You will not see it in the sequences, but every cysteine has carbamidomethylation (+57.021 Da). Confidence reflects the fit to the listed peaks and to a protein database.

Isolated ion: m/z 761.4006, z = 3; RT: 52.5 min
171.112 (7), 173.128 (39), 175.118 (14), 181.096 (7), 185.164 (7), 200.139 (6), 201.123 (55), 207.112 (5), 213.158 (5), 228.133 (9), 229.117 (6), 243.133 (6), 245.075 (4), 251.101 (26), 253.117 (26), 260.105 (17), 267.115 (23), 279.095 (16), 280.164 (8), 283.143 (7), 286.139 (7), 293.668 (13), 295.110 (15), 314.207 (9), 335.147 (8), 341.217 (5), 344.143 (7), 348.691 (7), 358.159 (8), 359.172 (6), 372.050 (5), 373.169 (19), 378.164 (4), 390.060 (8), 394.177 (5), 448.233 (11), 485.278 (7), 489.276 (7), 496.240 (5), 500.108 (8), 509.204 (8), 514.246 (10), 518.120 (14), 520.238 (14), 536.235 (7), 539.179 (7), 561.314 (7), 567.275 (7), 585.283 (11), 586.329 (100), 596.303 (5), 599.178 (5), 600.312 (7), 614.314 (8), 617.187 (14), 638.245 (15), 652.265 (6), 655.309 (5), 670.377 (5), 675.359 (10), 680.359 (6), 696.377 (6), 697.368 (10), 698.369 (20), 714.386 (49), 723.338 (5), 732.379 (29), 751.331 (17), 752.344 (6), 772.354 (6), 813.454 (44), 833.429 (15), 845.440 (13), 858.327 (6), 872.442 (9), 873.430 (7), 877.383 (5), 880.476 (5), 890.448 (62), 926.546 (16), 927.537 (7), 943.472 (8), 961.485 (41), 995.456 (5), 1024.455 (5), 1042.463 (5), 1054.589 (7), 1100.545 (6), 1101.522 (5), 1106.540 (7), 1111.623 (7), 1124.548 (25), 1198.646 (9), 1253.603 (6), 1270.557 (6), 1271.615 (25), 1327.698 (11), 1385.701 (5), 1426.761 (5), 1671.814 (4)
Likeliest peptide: SLLPTVTDAIFYAGTGNLLCR (prob. 99%)
Elemental formula: C102H164N26O31S; Intensity explained: 33%; Neutral mass: 2281.180 Da
Ions assigned: y(8) 890.45, b(2) 201.12, y(9) 961.49, a(2) 173.13, y(6) 732.38, y(11) 1271.62, y(10) 1124.55, y(7) 833.43, y(1) 175.12, y(3) 448.23, int(PTVTDA) 585.28, y(5) 675.36, int(PTVTD) 514.25, b(3) 314.21, y(8)-H2O 872.44, y(9)-H2O 943.47, y(2) 335.15, y(4) 561.31, y(10)-H2O 1106.54, y(11)-H2O 1253.60, int(NLL) 341.22, b(9)-H2O 880.48, y(15) 1671.81

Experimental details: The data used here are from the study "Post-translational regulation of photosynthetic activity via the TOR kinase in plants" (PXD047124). Taxonomy: Nicotiana benthamiana. Protease used: trypsin. The instrument in this experiment was Q Exactive; ions were fragmented by HCD.